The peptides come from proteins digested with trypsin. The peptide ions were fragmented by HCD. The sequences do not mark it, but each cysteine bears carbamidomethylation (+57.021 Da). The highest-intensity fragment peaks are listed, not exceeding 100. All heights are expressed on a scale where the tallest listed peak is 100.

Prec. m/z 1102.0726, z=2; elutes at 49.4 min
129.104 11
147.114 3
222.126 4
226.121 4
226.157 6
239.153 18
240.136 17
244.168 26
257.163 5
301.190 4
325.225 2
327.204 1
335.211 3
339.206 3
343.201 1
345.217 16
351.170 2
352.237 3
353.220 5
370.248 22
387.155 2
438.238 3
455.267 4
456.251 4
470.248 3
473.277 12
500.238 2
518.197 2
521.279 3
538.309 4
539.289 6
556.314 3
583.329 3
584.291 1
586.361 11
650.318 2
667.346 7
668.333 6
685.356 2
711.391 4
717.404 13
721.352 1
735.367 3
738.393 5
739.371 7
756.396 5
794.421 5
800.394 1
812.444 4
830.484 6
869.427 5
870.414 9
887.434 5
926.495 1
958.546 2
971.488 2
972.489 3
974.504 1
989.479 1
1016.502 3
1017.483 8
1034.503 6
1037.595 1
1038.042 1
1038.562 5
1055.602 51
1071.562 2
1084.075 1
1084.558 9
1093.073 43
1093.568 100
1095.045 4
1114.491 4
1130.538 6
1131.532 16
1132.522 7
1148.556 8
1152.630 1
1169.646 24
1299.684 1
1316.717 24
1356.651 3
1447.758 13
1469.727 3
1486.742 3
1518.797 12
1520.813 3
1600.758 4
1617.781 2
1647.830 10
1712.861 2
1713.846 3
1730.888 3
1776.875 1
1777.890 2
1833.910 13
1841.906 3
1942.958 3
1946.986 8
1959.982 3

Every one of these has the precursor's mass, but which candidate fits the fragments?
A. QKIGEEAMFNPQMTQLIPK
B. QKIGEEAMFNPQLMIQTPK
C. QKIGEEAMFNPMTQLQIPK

Answer B: QKIGEEAMFNPQLMIQTPK. How many b and y ions match? 23 for A, 30 for B and 22 for C.

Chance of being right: 0.99
Fragment matches: 147.114 (y1 +K), 244.168 (y2 +P), 345.217 (y3 +T), 473.277 (y4 +Q), 586.361 (y5 +I), 717.404 (y6 +M), 830.484 (y7 +L), 958.546 (y8 +Q), 1055.602 (y9 +P), 1169.646 (y10 +N), 1316.717 (y11 +F), 1447.758 (y12 +M), 1518.797 (y13 +A), 1647.830 (y14 +E), 1776.875 (y15 +E), 1833.910 (y16 +G), 1946.986 (y17 +I), 1038.042 (y18²⁺ +K), 257.163 (b2 +QK), 370.248 (b3 +I), 556.314 (b5 +GE), 685.356 (b6 +E), 756.396 (b7 +A), 887.434 (b8 +M), 1034.503 (b9 +F), 1148.556 (b10 +N), 1486.742 (b13 +PQL), 1617.781 (b14 +M), 1730.888 (b15 +I), 1959.982 (b17 +QT), 129.104 (y1-H2O), 226.157 (y2-H2O), 327.204 (y3-H2O), 455.267 (y4-H2O), 456.251 (y4-NH3), 1037.595 (y9-H2O), 1152.630 (y10-NH3), 1299.684 (y11-NH3), 239.153 (b2-H2O), 240.136 (b2-NH3), 352.237 (b3-H2O), 353.220 (b3-NH3), 538.309 (b5-H2O), 539.289 (b5-NH3), 667.346 (b6-H2O), 668.333 (b6-NH3), 738.393 (b7-H2O), 739.371 (b7-NH3), 869.427 (b8-H2O), 870.414 (b8-NH3), 1016.502 (b9-H2O), 1017.483 (b9-NH3), 1130.538 (b10-H2O), 1131.532 (b10-NH3), 1356.651 (b12-NH3), 1469.727 (b13-NH3), 735.367 (b13-NH3²⁺), 1600.758 (b14-NH3), 800.394 (b14-H2O²⁺), 1712.861 (b15-H2O), 1713.846 (b15-NH3), 1841.906 (b16-NH3), 1942.958 (b17-NH3), 971.488 (b17-H2O²⁺), 1093.073 (precursor-H2O²⁺), 1093.568 (precursor-NH3²⁺), 226.121 (internal PQ), 339.206 (internal PQL), 343.201 (internal IQT), 387.155 (internal GEEA), 470.248 (internal PQLM), 583.329 (internal PQLMI), 711.391 (internal PQLMIQ), 1777.890 (y15 13C)